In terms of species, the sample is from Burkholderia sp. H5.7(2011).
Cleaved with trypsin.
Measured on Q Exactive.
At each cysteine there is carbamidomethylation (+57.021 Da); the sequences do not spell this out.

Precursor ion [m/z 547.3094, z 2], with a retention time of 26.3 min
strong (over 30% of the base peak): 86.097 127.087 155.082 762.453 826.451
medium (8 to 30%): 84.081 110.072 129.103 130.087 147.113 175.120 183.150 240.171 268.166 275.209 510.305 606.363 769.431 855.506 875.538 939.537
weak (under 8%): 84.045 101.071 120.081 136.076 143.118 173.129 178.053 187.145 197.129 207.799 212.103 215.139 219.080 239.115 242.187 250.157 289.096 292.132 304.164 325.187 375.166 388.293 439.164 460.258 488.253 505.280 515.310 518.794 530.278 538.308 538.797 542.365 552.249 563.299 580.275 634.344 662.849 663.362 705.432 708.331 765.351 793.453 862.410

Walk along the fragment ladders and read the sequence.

Precursor: m/z 547.3094; charge: 2+; neutral mass: 1092.604 Da.

Start at 19.018 (water plus a proton) and follow the y series from the C-terminus:
y1 147.113: +128.095 = K
y2 275.209: +128.096 = K
y3 388.293: +113.084 = L/I
y5 606.363: +218.070 = a gap (could be A + M(+15.99), or M + S, in either order)
y6 769.431: +163.068 = Y
y7 826.451: +57.020 = G
y8 939.537: +113.086 = L/I
MH+ minus the last y ion: 154.07 = a gap (could be G + P, in either order)

b series, reading in from the N-terminus, initial value a proton (1.007):
b2 155.082: +154.075 = a gap (could be G + P, in either order)
b3 268.166: +113.084 = L/I
b4 325.187: +57.021 = G
b5 488.253: +163.066 = Y

Sequence with mass gaps: <154.075>LGY<218.070>LKK. L is written for L/I.

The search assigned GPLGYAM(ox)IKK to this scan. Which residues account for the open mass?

GP accounts for the 154.075 gap (calc. 154.074).
AM(ox) accounts for the 218.070 gap (calc. 218.073).
The peptide's calculated mass is 1092.600 Da.

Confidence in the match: 99%
Assigned peaks:
ion	m/z
imm(K-NH3)	84.081
imm(L/I)	86.097
a2	127.087
y1-H2O	129.103
y1-NH3	130.087
imm(Y)	136.076
y1	147.113
b2	155.082
AM(ox) internal	219.080
a3	240.171
IK internal	242.187
b3-H2O	250.157
b3	268.166
y2	275.209
GYA internal	292.132
b4	325.187
y3	388.293
GYAM(ox) internal	439.164
a5	460.258
b5	488.253
parent-CH4SO++	515.310
y9++	518.794
parent-H2O++	538.308
parent-NH3++	538.797
y5-CH4SO	542.365
y5	606.363
y6-CH4SO	705.432
y7-CH4SO	762.453
y6	769.431
y7	826.451
y8-CH4SO	875.538
y8	939.537